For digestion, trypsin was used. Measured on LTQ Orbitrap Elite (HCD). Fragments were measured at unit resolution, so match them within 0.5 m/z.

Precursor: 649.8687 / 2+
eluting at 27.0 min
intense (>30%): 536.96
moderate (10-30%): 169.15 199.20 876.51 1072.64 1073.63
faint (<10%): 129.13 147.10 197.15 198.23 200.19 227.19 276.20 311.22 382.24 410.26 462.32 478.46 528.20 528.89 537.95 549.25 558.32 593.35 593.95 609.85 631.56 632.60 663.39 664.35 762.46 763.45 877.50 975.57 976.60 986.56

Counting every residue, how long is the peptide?
Length: 12 residues.

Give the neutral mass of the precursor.
First m/z − 1.00728, then × 2: 1297.723 Da.

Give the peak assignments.
147.10 y1 | 276.20 y2 | 462.32 y4 | 663.39 y6 | 762.46 y7 | 876.51 y8 | 975.57 y9 | 1072.64 y10 | 536.96 y10^2 | 593.35 y11^2 | 227.19 b2 | 129.13 y1-18 | 199.20 a2 | 664.35 y6 iso1 | 763.45 y7 iso1 | 877.50 y8 iso1 | 976.60 y9 iso1 | 1073.63 y10 iso1

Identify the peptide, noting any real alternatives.
LLPVNVNSSVEK (confidence 0.99)